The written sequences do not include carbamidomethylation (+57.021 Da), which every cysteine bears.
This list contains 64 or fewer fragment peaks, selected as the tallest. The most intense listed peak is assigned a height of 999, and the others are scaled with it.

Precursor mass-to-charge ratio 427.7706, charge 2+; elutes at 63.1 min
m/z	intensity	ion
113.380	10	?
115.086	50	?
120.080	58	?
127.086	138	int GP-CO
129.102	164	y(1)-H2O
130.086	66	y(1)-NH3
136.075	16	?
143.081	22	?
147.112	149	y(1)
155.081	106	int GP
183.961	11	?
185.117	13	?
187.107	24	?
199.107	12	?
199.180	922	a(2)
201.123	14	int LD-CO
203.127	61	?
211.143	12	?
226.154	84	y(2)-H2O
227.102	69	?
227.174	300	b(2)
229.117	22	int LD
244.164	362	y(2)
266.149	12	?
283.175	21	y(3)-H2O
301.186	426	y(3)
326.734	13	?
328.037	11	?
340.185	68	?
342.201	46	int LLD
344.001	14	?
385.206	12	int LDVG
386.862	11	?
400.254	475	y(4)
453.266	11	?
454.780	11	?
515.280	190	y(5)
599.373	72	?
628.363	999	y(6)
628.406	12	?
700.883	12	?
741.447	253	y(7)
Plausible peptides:
  LLLDVGPK	high, 99%
Modified residues: none
Elemental formula: C40H71N9O11
Theoretical neutral mass: 853.5273 Da
Explained intensity: 89%
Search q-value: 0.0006
Organism: Brugia malayi
Measured neutral mass: 853.527 Da

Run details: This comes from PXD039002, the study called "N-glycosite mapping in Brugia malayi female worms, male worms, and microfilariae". Organism of origin: Brugia malayi. Recorded for this sample: material: whole worms; time: adult female; treatment: PNGase F deglycosylation in 18O water; extract: total tryptic peptides (no enrichment). Proteins were cut into peptides with trypsin. Measured on Q Exactive (HCD).